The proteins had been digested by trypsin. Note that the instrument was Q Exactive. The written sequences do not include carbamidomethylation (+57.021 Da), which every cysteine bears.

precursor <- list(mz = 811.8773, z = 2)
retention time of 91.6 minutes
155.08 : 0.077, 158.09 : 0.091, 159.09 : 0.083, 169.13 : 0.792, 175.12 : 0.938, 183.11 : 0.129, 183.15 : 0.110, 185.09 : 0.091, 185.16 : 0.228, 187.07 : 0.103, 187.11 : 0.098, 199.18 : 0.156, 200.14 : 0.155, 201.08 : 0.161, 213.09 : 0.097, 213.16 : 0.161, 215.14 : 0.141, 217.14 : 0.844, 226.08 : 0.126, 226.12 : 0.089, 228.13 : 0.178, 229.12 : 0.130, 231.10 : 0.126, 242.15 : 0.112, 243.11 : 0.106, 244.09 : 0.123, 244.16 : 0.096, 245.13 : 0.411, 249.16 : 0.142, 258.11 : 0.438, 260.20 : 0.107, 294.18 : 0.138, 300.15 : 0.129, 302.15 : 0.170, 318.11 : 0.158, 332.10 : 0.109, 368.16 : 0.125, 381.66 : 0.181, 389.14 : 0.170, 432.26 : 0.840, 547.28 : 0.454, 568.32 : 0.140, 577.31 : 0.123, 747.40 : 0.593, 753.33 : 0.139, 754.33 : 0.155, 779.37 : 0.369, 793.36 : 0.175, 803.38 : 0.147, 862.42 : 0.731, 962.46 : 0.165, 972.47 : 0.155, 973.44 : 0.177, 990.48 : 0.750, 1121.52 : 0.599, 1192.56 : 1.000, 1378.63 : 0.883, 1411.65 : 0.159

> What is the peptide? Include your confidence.
1. LMGEAMQDSIDSAVR (confidence 99%)

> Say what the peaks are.
y11 = 1192.56, y1 = 175.12, y13 = 1378.63, a2 = 217.14, y4 = 432.26, y9 = 990.48, y8 = 862.42, y10 = 1121.52, y7 = 747.40, y5 = 547.28, internal GEA = 258.11, b2 = 245.13, b3 = 302.15, internal MGEA = 389.14, internal EA = 201.08, internal MGE = 318.11, y9-H2O = 972.47, internal ID = 229.12, internal QD = 244.09, internal GE = 187.07, y1-NH3 = 158.09

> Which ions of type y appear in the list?
y1, y4, y5, y7, y8, y9, y10, y11 and y13.

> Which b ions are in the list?
b2 and b3.

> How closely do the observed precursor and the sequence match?
The m/z calculates to 811.8793, so the error is -2.4 ppm.

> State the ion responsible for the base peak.
For m/z 1192.56, the assignment is y11: the last 11 residues (AMQDSIDSAVR), charge 1+.